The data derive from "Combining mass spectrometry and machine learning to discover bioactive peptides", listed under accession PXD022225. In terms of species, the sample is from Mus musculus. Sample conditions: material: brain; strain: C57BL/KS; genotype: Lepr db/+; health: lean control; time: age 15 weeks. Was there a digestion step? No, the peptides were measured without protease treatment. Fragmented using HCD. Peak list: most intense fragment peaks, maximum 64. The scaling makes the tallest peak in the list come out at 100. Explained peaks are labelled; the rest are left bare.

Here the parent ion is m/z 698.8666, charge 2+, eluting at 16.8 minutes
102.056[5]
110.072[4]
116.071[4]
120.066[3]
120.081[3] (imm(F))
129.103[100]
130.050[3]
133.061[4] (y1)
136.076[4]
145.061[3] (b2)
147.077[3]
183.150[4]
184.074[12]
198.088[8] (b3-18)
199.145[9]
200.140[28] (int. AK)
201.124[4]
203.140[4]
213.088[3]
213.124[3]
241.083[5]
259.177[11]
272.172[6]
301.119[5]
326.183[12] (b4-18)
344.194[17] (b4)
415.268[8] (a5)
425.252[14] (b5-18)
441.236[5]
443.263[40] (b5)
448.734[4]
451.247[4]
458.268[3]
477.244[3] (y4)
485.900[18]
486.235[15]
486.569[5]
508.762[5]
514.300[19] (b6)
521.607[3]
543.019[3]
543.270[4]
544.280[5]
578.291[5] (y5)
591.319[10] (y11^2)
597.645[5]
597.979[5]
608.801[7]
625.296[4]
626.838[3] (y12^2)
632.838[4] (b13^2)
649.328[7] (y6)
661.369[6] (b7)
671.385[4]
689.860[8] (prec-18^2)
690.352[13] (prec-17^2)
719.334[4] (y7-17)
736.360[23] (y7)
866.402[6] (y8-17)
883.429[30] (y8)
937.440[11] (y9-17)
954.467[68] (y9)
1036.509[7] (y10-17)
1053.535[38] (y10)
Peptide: GSAKVAFSATRSTN [0.99]
Modified residues: none; Mass error: +5.7 ppm; Explained intensity: 58%; Backbone bonds with an ion: 10 of 13; Protein match: Cerebellin-2 (Cbln2, Q8BGU2); Protein positions: 89-102; Organism: Mus musculus; Observed mass: 1395.719 Da; Stretches of unproven order: G1-S2, R11-T13